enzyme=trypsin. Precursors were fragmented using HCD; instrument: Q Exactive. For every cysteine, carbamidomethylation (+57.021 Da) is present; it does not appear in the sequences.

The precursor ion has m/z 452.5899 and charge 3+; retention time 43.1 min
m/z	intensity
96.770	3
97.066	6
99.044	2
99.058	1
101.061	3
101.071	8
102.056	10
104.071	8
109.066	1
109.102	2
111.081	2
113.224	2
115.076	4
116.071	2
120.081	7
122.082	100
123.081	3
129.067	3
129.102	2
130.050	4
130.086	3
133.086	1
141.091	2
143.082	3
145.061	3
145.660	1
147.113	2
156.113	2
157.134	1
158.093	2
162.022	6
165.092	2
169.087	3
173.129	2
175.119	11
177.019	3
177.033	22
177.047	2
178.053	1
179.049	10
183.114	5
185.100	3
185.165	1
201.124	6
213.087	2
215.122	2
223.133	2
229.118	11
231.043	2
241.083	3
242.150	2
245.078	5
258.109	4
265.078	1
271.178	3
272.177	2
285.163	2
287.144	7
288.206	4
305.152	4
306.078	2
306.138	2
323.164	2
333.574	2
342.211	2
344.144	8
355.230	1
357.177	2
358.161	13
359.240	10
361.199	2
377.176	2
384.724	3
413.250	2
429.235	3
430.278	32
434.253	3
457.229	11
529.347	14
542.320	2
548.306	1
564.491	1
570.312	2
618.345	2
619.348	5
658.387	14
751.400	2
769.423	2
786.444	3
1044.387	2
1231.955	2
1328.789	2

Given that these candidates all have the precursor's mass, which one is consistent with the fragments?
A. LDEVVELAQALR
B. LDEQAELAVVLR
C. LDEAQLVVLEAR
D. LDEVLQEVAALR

LDEVLQEVAALR, candidate D. b and y ions with a match: 6 for A, 4 for B, 4 for C and 11 for D.

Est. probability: 99%
Fragment annotation: 101.07 immonium Q; 102.06 immonium E; 158.09 y1-NH3; 175.12 y1; 201.12 a2; 229.12 b2; 242.15 VAA internal; 271.18 y2-NH3; 288.21 y2; 342.21 y3-NH3; 344.14 DEV internal; 357.18 QEV internal; 358.16 b3; 359.24 y3; 384.72 y7-H2O^2+; 413.25 y4-NH3; 429.24 a4; 430.28 y4; 457.23 b4; 529.35 y5; 542.32 a5; 570.31 b5; 658.39 y6; 769.42 y7-NH3; 786.44 y7